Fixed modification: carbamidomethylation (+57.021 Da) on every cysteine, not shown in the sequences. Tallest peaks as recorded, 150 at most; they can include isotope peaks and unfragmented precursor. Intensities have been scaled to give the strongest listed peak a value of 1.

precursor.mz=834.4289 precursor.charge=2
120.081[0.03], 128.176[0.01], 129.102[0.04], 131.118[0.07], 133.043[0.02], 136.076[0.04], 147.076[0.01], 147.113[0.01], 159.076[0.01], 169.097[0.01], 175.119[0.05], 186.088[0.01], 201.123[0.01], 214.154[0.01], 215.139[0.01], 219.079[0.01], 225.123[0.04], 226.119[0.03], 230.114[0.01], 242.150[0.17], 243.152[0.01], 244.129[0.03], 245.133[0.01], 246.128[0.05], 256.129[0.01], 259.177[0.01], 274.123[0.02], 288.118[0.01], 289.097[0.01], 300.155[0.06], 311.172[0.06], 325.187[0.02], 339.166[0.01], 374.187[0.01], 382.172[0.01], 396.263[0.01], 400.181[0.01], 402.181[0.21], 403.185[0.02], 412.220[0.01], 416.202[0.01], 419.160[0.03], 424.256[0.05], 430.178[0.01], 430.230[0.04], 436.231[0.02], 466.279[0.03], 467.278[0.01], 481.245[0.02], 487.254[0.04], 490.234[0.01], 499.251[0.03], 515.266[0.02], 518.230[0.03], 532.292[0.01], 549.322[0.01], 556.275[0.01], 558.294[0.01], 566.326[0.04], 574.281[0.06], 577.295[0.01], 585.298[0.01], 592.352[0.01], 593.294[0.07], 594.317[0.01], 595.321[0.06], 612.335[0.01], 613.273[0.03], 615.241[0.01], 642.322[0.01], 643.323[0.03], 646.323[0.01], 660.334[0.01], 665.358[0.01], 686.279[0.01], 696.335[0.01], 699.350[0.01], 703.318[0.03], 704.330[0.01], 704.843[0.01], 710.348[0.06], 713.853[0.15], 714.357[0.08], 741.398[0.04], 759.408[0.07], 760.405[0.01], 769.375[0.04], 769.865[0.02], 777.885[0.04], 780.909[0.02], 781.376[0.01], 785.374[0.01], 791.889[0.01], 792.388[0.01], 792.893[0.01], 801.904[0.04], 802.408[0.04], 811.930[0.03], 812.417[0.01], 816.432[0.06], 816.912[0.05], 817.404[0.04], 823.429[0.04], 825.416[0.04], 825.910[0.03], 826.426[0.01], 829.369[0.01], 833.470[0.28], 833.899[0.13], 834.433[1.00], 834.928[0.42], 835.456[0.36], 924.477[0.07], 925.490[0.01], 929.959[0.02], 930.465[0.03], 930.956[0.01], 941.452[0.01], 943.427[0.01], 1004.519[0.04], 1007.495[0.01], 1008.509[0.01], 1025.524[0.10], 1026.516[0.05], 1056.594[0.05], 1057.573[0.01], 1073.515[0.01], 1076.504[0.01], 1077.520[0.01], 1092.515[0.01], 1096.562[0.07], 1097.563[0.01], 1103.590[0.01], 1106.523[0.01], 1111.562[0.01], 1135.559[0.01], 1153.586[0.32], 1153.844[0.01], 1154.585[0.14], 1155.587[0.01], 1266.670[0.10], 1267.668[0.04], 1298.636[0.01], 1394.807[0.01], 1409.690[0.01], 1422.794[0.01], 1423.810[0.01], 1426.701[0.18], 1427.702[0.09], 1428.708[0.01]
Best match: LQCIGATTLDEYRK
Estimated probability: 0.99
PTMs: only the fixed ones | Theoretical neutral mass: 1666.8349 Da | Specificity: one end was not made by the enzyme | Order not fixed by the main ion series: Y12-R13
Ion assignments: y1+ (147.113), y3+ (466.279), y4+ (595.321), y5+ (710.348), y6+ (823.429), y7+ (924.477), y8+ (1025.524), y9+ (1096.562), y10+ (1153.586), y10++ (577.295), y11+ (1266.670), y12+ (1426.701), y12++ (713.853), y13++ (777.885), b2+ (242.150), b3+ (402.181), b4+ (515.266), b6+ (643.323), y1-H2O+ (129.102), y12-H2O++ (704.843), y13-NH3++ (769.375), b2-NH3+ (225.123), a2+ (214.154), a3+ (374.187), prec-H2O++ (825.416), int TL (215.139), int GAT (230.114), int CI-CO (246.128), int CI (274.123), int QC (289.097), imm(C(cam)) (133.043), imm(Y) (136.076), b2+ 13C (243.152), b3+ 13C (403.185), y12++ 13C (714.357), y9+ 13C (1097.563), y10+ 13C (1154.585), y10+ 13C2 (1155.587), y11+ 13C (1267.668), y12+ 13C (1427.702), y12+ 13C2 (1428.708)

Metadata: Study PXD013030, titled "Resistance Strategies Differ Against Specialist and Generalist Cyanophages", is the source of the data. The sample: organism: Synechococcus; treatment: cyanophage infection. Proteins were cut into peptides with trypsin. The mass spectrometer used was Q Exactive, with HCD as the fragmentation method.